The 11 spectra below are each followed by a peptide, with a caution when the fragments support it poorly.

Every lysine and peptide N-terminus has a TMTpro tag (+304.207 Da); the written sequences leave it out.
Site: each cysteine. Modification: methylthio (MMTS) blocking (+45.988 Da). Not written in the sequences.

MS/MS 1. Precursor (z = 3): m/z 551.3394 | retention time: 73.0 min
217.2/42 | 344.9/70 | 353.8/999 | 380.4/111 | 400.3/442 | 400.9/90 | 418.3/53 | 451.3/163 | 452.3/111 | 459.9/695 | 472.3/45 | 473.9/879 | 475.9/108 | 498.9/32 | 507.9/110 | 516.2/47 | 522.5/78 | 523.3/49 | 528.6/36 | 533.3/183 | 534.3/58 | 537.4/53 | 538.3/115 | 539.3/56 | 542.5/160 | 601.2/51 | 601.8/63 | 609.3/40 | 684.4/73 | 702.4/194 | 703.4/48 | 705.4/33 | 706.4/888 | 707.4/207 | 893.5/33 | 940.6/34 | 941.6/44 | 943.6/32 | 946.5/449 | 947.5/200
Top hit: GIINPFPASK, probability 0.99
Formula: C65[13C]14H128N14[15N]4O19
Explained intensity: 71%
Protein: Kinesin-like protein KIF21A (KIF21A, Q7Z4S6)
Organism: Homo sapiens
Peak annotations:
217.2/42 "?" | 344.9/70 "?" | 353.8/999 "y4++" | 380.4/111 "?" | 400.3/442 "b5++" | 400.9/90 "?" | 418.3/53 "y5-H2O++" | 451.3/163 "y1" | 452.3/111 "?" | 459.9/695 "?" | 472.3/45 "?" | 473.9/879 "b6++" | 475.9/108 "y6++" | 498.9/32 "?" | 507.9/110 "?" | 516.2/47 "?" | 522.5/78 "b7++" | 523.3/49 "?" | 528.6/36 "?" | 533.3/183 "y7++" | 534.3/58 "?" | 537.4/53 "?" | 538.3/115 "y2" | 539.3/56 "?" | 542.5/160 "?" | 601.2/51 "?" | 601.8/63 "?" | 609.3/40 "y3" | 684.4/73 "b4-H2O" | 702.4/194 "b4" | 703.4/48 "b4 isotope" | 705.4/33 "?" | 706.4/888 "y4" | 707.4/207 "y4 isotope" | 893.5/33 "?" | 940.6/34 "?" | 941.6/44 "?" | 943.6/32 "?" | 946.5/449 "b6" | 947.5/200 "b6 isotope"

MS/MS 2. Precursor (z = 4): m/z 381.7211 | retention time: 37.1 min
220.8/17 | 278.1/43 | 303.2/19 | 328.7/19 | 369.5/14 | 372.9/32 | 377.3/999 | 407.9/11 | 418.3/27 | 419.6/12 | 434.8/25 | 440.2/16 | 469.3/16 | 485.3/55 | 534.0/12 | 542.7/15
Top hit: LHTLSVEHQR, probability 0.99
Formula: C60[13C]7H111N19[15N]2O19
Explained intensity: 86%
Protein: Transport and Golgi organization protein 1 homolog (MIA3, Q5JRA6)
Organism: Homo sapiens
Peak annotations:
220.8/17 "?" | 278.1/43 "b2++" | 303.2/19 "?" | 328.7/19 "?" | 369.5/14 "?" | 372.9/32 "?" | 377.3/999 "prec-H2O++++" | 407.9/11 "?" | 418.3/27 "b1" | 419.6/12 "?" | 434.8/25 "y7++" | 440.2/16 "?" | 469.3/16 "?" | 485.3/55 "y8++" | 534.0/12 "?" | 542.7/15 "?"

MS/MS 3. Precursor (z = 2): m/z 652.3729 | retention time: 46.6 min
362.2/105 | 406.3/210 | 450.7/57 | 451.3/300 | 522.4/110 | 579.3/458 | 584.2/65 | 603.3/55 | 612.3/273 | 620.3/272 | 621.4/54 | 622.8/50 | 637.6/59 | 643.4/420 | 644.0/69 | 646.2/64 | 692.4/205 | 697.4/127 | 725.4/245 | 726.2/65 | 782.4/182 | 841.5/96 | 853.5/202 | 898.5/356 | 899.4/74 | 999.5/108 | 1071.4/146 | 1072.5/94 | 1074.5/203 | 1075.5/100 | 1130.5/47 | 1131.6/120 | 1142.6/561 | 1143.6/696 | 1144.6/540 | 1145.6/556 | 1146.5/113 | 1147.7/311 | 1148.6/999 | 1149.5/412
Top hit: TGCIGAK, probability 0.99
Formula: C43[13C]14H100N10[15N]4O15S2
Explained intensity: 37%
Protein: Large ribosomal subunit protein uL5 (RPL11, P62913)
Organism: Homo sapiens
Peak annotations:
362.2/105 "?" | 406.3/210 "b1" | 450.7/57 "?" | 451.3/300 "y1" | 522.4/110 "y2" | 579.3/458 "y3" | 584.2/65 "a3" | 603.3/55 "?" | 612.3/273 "b3" | 620.3/272 "?" | 621.4/54 "?" | 622.8/50 "?" | 637.6/59 "?" | 643.4/420 "prec-H2O++" | 644.0/69 "?" | 646.2/64 "?" | 692.4/205 "y4" | 697.4/127 "a4" | 725.4/245 "b4" | 726.2/65 "b4 isotope" | 782.4/182 "b5" | 841.5/96 "y5" | 853.5/202 "b6" | 898.5/356 "y6" | 899.4/74 "y6 isotope" | 999.5/108 "?" | 1071.4/146 "?" | 1072.5/94 "?" | 1074.5/203 "?" | 1075.5/100 "?" | 1130.5/47 "?" | 1131.6/120 "?" | 1142.6/561 "?" | 1143.6/696 "?" | 1144.6/540 "?" | 1145.6/556 "?" | 1146.5/113 "?" | 1147.7/311 "?" | 1148.6/999 "?" | 1149.5/412 "?"

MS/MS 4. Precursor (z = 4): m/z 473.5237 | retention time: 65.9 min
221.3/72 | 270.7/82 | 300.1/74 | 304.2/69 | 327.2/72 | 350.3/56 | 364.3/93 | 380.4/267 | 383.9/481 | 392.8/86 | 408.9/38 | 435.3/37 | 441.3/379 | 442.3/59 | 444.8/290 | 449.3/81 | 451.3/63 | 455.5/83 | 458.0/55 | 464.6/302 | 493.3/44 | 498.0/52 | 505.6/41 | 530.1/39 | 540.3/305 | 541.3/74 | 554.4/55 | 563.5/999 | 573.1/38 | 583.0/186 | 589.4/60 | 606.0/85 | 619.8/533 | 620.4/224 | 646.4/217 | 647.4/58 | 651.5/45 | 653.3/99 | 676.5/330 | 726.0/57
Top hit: TSPHGILDILVHER, probability 0.99
Formula: C78[13C]7H140N22[15N]2O24
Explained intensity: 65%
Protein: Protein ELYS (AHCTF1, Q8WYP5)
Organism: Homo sapiens
Peak annotations:
221.3/72 "y3++" | 270.7/82 "y4++" | 300.1/74 "?" | 304.2/69 "y2" | 327.2/72 "y5++" | 350.3/56 "?" | 364.3/93 "?" | 380.4/267 "?" | 383.9/481 "y6++" | 392.8/86 "b5++" | 408.9/38 "?" | 435.3/37 "?" | 441.3/379 "y3" | 442.3/59 "y3 isotope" | 444.8/290 "?" | 449.3/81 "b6++" | 451.3/63 "?" | 455.5/83 "?" | 458.0/55 "?" | 464.6/302 "?" | 493.3/44 "b2" | 498.0/52 "y8++" | 505.6/41 "?" | 530.1/39 "?" | 540.3/305 "y4" | 541.3/74 "y4 isotope" | 554.4/55 "?" | 563.5/999 "b8++" | 573.1/38 "?" | 583.0/186 "y10++" | 589.4/60 "?" | 606.0/85 "?" | 619.8/533 "b9++" | 620.4/224 "?" | 646.4/217 "?" | 647.4/58 "?" | 651.5/45 "y11++" | 653.3/99 "y5" | 676.5/330 "b10++" | 726.0/57 "b11++"

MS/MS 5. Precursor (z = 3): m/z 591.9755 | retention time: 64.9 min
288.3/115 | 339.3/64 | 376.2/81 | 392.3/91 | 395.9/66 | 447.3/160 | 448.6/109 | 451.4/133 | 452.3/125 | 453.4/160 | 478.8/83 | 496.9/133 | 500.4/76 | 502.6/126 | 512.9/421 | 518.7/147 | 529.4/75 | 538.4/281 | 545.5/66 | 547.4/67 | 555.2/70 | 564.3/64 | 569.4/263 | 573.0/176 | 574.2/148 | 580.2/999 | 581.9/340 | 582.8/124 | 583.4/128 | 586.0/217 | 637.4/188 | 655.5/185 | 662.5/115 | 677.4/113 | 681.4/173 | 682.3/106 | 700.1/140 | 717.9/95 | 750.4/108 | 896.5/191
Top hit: FPQLDSTSFANSR, probability 0.90
Formula: C72[13C]7H121N19[15N]2O25
Explained intensity: 31%
Protein: Fatty acid synthase (FASN, P49327)
Organism: Homo sapiens
Peak annotations:
288.3/115 "?" | 339.3/64 "b3++" | 376.2/81 "y3" | 392.3/91 "?" | 395.9/66 "b4++" | 447.3/160 "y4" | 448.6/109 "?" | 451.4/133 "?" | 452.3/125 "?" | 453.4/160 "?" | 478.8/83 "?" | 496.9/133 "b6++" | 500.4/76 "?" | 502.6/126 "?" | 512.9/421 "?" | 518.7/147 "?" | 529.4/75 "?" | 538.4/281 "b7-H2O++" | 545.5/66 "?" | 547.4/67 "b7++" | 555.2/70 "?" | 564.3/64 "?" | 569.4/263 "?" | 573.0/176 "?" | 574.2/148 "?" | 580.2/999 "?" | 581.9/340 "b8-H2O++" | 582.8/124 "?" | 583.4/128 "?" | 586.0/217 "prec-H2O+++" | 637.4/188 "?" | 655.5/185 "b9-H2O++" | 662.5/115 "?" | 677.4/113 "b3" | 681.4/173 "y6" | 682.3/106 "?" | 700.1/140 "b10++" | 717.9/95 "?" | 750.4/108 "?" | 896.5/191 "?"

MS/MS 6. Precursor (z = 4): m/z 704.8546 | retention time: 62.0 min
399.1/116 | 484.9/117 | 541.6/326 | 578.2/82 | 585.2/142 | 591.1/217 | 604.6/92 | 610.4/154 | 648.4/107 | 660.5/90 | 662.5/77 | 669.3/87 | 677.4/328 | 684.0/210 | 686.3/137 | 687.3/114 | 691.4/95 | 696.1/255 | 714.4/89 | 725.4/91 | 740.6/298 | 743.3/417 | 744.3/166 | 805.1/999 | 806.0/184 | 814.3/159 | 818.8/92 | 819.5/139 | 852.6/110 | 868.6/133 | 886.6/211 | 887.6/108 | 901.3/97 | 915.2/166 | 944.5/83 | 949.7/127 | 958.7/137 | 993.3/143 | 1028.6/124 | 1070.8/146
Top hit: WSVPLGHVDAIEYGSSAGTGEHSR, probability 0.99
Formula: C117[13C]7H187N33[15N]2O40
Explained intensity: 72%
Protein: Rho guanine nucleotide exchange factor 10 (ARHGEF10, O15013)
Organism: Homo sapiens
Peak annotations:
399.1/116 "y3" | 484.9/117 "?" | 541.6/326 "b7++" | 578.2/82 "?" | 585.2/142 "y5" | 591.1/217 "b8++" | 604.6/92 "?" | 610.4/154 "?" | 648.4/107 "b9++" | 660.5/90 "?" | 662.5/77 "?" | 669.3/87 "y13++ or y6-NH3" | 677.4/328 "b3" | 684.0/210 "b10++" | 686.3/137 "y6" | 687.3/114 "?" | 691.4/95 "?" | 696.1/255 "?" | 714.4/89 "?" | 725.4/91 "?" | 740.6/298 "b11++" | 743.3/417 "y7" | 744.3/166 "y7 isotope" | 805.1/999 "b12++" | 806.0/184 "?" | 814.3/159 "y8" | 818.8/92 "y16++" | 819.5/139 "?" | 852.6/110 "?" | 868.6/133 "y17++" | 886.6/211 "b13++" | 887.6/108 "?" | 901.3/97 "y9" | 915.2/166 "b14++" | 944.5/83 "b6" | 949.7/127 "b15-H2O++" | 958.7/137 "b15++" | 993.3/143 "?" | 1028.6/124 "b17-H2O++" | 1070.8/146 "y21++"

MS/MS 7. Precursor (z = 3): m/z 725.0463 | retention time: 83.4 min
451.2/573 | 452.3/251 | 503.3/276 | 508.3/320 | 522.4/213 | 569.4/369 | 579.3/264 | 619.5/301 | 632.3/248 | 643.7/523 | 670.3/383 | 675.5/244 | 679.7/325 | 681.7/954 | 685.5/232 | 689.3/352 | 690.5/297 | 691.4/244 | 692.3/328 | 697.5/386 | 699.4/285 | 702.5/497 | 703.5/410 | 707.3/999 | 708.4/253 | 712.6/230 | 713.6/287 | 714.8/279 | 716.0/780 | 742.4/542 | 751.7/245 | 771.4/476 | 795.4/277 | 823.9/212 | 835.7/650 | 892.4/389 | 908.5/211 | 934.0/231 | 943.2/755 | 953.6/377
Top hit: GAASFGTSTAMAALELTNR, probability 0.60
Peak annotations:
451.2/573 "?" | 452.3/251 "?" | 503.3/276 "y4" | 508.3/320 "?" | 522.4/213 "?" | 569.4/369 "?" | 579.3/264 "?" | 619.5/301 "?" | 632.3/248 "y5" | 643.7/523 "b11++" | 670.3/383 "?" | 675.5/244 "?" | 679.7/325 "b12++" | 681.7/954 "?" | 685.5/232 "?" | 689.3/352 "?" | 690.5/297 "?" | 691.4/244 "?" | 692.3/328 "?" | 697.5/386 "?" | 699.4/285 "?" | 702.5/497 "?" | 703.5/410 "?" | 707.3/999 "?" | 708.4/253 "?" | 712.6/230 "?" | 713.6/287 "?" | 714.8/279 "?" | 716.0/780 "?" | 742.4/542 "?" | 751.7/245 "?" | 771.4/476 "b14++" | 795.4/277 "b6" | 823.9/212 "?" | 835.7/650 "y16++" | 892.4/389 "b16++" | 908.5/211 "?" | 934.0/231 "b17-H2O++" | 943.2/755 "b17++" | 953.6/377 "?"

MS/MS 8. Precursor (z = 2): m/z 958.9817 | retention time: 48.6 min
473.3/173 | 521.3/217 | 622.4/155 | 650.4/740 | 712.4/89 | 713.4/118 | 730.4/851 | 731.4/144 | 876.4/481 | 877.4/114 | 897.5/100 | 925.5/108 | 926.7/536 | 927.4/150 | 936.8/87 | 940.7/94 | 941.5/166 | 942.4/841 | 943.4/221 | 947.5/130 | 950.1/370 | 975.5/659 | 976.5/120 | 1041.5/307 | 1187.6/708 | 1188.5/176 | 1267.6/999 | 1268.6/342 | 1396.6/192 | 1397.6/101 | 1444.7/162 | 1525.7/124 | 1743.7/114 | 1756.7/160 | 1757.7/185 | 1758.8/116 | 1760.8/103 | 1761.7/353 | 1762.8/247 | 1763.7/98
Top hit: SEEPEVPDQEGLQR, probability 0.99
Formula: C74[13C]7H130N20[15N]2O31
Explained intensity: 78%
Protein: Protein spinster homolog 1 (SPNS1, Q9H2V7)
Organism: Homo sapiens
Peak annotations:
473.3/173 "y4" | 521.3/217 "b2" | 622.4/155 "a3" | 650.4/740 "b3" | 712.4/89 "y6-H2O" | 713.4/118 "y6-NH3" | 730.4/851 "y6" | 731.4/144 "y6 isotope" | 876.4/481 "b5" | 877.4/114 "b5 isotope" | 897.5/100 "?" | 925.5/108 "y8-NH3" | 926.7/536 "?" | 927.4/150 "?" | 936.8/87 "?" | 940.7/94 "?" | 941.5/166 "?" | 942.4/841 "y8" | 943.4/221 "y8 isotope" | 947.5/130 "a6" | 950.1/370 "prec-H2O++" | 975.5/659 "b6" | 976.5/120 "b6 isotope" | 1041.5/307 "y9" | 1187.6/708 "b8" | 1188.5/176 "b8 isotope" | 1267.6/999 "y11" | 1268.6/342 "y11 isotope" | 1396.6/192 "y12" | 1397.6/101 "y12 isotope" | 1444.7/162 "b10" | 1525.7/124 "y13" | 1743.7/114 "?" | 1756.7/160 "?" | 1757.7/185 "?" | 1758.8/116 "?" | 1760.8/103 "?" | 1761.7/353 "?" | 1762.8/247 "?" | 1763.7/98 "?"

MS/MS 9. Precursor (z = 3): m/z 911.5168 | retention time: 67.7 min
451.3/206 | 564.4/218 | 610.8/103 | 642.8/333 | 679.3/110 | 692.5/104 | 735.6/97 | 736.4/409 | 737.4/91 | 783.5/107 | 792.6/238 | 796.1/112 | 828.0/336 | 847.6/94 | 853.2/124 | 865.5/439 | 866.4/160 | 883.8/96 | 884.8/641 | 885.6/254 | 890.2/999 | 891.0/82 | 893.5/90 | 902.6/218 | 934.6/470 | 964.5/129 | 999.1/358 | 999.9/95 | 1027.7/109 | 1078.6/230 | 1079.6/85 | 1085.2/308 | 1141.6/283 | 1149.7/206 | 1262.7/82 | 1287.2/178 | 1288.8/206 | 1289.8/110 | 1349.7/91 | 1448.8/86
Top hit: M[+15.9949]KGEVDVSLANVEGDLK, probability 0.99
Formula: C100[13C]21H205N23[15N]6O38S
Explained intensity: 64%
Protein: Neuroblast differentiation-associated protein AHNAK (AHNAK, Q09666)
Organism: Homo sapiens
Peak annotations:
451.3/206 "y1" | 564.4/218 "y2" | 610.8/103 "?" | 642.8/333 "b6++" | 679.3/110 "y3" | 692.5/104 "b7++" | 735.6/97 "?" | 736.4/409 "y4" | 737.4/91 "y4 isotope" | 783.5/107 "b9-H2O++" | 792.6/238 "b9++" | 796.1/112 "?" | 828.0/336 "b10++" | 847.6/94 "?" | 853.2/124 "?" | 865.5/439 "y5" | 866.4/160 "y5 isotope" | 883.8/96 "?" | 884.8/641 "b11++" | 885.6/254 "?" | 890.2/999 "?" | 891.0/82 "?" | 893.5/90 "?" | 902.6/218 "?" | 934.6/470 "b12++" | 964.5/129 "y6" | 999.1/358 "b13++" | 999.9/95 "?" | 1027.7/109 "b14++" | 1078.6/230 "y7" | 1079.6/85 "y7 isotope" | 1085.2/308 "b15++" | 1141.6/283 "?" | 1149.7/206 "y8" | 1262.7/82 "y9" | 1287.2/178 "?" | 1288.8/206 "?" | 1289.8/110 "?" | 1349.7/91 "y10" | 1448.8/86 "y11"

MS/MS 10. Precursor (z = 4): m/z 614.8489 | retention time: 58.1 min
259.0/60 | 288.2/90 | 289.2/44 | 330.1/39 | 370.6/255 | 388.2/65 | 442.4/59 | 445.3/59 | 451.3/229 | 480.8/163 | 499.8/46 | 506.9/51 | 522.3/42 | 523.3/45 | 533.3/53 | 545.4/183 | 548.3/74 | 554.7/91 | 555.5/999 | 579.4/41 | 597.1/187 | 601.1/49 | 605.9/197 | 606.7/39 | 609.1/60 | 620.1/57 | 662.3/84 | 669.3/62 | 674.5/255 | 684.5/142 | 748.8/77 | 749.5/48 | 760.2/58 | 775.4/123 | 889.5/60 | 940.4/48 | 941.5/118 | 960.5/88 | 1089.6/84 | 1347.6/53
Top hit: DLEINAEEEPEKK, probability 0.99
Formula: C89[13C]21H181N19[15N]6O36
Explained intensity: 65%
Protein: Ankyrin-3 (ANK3, Q12955)
Organism: Homo sapiens
Peak annotations:
259.0/60 "?" | 288.2/90 "?" | 289.2/44 "?" | 330.1/39 "?" | 370.6/255 "?" | 388.2/65 "b4++" | 442.4/59 "y2++" | 445.3/59 "b5++" | 451.3/229 "y1" | 480.8/163 "b6++" | 499.8/46 "y7+++" | 506.9/51 "y3++" | 522.3/42 "?" | 523.3/45 "y8+++" | 533.3/53 "b2" | 545.4/183 "b7++" | 548.3/74 "?" | 554.7/91 "?" | 555.5/999 "y4++" | 579.4/41 "?" | 597.1/187 "?" | 601.1/49 "?" | 605.9/197 "?" | 606.7/39 "?" | 609.1/60 "?" | 620.1/57 "y5++" | 662.3/84 "b3" | 669.3/62 "?" | 674.5/255 "b9++" | 684.5/142 "y6++" | 748.8/77 "y7++" | 749.5/48 "?" | 760.2/58 "?" | 775.4/123 "b4" | 889.5/60 "b5" | 940.4/48 "?" | 941.5/118 "?" | 960.5/88 "b6" | 1089.6/84 "b7" | 1347.6/53 "b9"

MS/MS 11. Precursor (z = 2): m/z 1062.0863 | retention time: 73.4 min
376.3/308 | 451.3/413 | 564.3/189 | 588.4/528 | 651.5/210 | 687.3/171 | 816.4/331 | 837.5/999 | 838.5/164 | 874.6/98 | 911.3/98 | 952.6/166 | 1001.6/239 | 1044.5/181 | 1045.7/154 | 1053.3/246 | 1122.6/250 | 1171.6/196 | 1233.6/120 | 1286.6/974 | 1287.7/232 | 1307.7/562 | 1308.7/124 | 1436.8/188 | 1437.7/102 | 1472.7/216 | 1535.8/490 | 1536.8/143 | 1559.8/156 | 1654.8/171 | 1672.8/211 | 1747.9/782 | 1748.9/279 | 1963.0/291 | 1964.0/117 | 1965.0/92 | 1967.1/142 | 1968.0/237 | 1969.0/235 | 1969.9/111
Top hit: APDVEGQGLDWSLK, probability 0.99
Formula: C83[13C]14H153N19[15N]4O29
Explained intensity: 85%
Protein: Neuroblast differentiation-associated protein AHNAK (AHNAK, Q09666)
Organism: Homo sapiens
Peak annotations:
376.3/308 "b1" | 451.3/413 "y1" | 564.3/189 "y2" | 588.4/528 "b3" | 651.5/210 "y3" | 687.3/171 "b4" | 816.4/331 "b5" | 837.5/999 "y4" | 838.5/164 "y4 isotope" | 874.6/98 "y13++" | 911.3/98 "?" | 952.6/166 "y5" | 1001.6/239 "b7" | 1044.5/181 "?" | 1045.7/154 "?" | 1053.3/246 "prec-H2O++" | 1122.6/250 "y7" | 1171.6/196 "b9" | 1233.6/120 "y8-NH3" | 1286.6/974 "b10" | 1287.7/232 "b10 isotope" | 1307.7/562 "y9" | 1308.7/124 "y9 isotope" | 1436.8/188 "y10" | 1437.7/102 "y10 isotope" | 1472.7/216 "b11" | 1535.8/490 "y11" | 1536.8/143 "y11 isotope" | 1559.8/156 "b12" | 1654.8/171 "b13-H2O" | 1672.8/211 "b13" | 1747.9/782 "y13" | 1748.9/279 "y13 isotope" | 1963.0/291 "?" | 1964.0/117 "?" | 1965.0/92 "?" | 1967.1/142 "?" | 1968.0/237 "?" | 1969.0/235 "?" | 1969.9/111 "?"

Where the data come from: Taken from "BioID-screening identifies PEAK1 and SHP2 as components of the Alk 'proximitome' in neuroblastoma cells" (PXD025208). The sample was obtained from Homo sapiens. The study used BioID proximity labelling to identify proteins near the receptor tyrosine kinase ALK in neuroblastoma cells. Cells expressing inducible ALK-BirA* fusions were stimulated with ALKAL ligands with or without the ALK inhibitor lorlatinib. Biotinylated proteins were pulled down and quantified by TMT multiplexing. Experimental condition: strain: neuroblastoma cell line expressing inducible ALK-BirA*; material: cells; extract: streptavidin pull-down of biotinylated proteins. Proteins were proteolysed with trypsin. Setup: Orbitrap Fusion Lumos, CID. Fragment m/z values are accurate only to about 0.5.